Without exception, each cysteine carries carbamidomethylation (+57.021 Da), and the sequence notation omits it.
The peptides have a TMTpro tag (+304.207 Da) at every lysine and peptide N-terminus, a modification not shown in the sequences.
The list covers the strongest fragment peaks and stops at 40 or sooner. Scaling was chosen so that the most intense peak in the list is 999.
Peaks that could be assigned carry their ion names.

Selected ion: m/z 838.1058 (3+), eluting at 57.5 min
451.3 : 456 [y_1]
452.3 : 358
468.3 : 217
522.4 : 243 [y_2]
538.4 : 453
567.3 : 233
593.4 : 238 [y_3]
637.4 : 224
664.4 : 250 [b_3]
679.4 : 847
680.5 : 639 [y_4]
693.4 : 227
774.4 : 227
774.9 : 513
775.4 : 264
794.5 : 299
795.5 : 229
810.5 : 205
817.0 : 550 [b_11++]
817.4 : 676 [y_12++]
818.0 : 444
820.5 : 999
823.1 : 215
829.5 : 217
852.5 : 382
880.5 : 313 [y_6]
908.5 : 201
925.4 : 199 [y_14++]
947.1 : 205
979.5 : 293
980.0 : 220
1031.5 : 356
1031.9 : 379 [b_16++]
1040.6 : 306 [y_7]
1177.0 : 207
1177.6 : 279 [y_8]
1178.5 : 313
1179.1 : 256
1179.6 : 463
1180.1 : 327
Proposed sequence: FPDSQNQLTHCSLSAAK (very strong, 99%)
Modifications: only the fixed ones | Elemental formula: C96[13C]14H176N26[15N]4O34S | Mass error: -3.2 ppm | Share of listed intensity explained: 33% | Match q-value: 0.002 | Precursor neutral mass: 2511.296 Da

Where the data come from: Sample source (organism): Homo sapiens. Conditions of this sample: strain: Ramos; material: cells; extract: streptavidin enrichment of probe-labelled proteins (protein-directed ABPP); method: TMT multiplex, MS3, Orbitrap; multiplexed conditions: DMSO or competitors FWG-1A, FWG-1B, FWG-2A, FWG-2B (50 µM, 3 h) followed by alkyne probes FWG-3A, FWG-3B, FWG-4A, FWG-4B (10 µM, 1 h); fraction: 08. Proteins were subjected to digestion with trypsin. Tandem mass spectra were obtained by CID. Expect fragment mass errors of up to 0.5 m/z.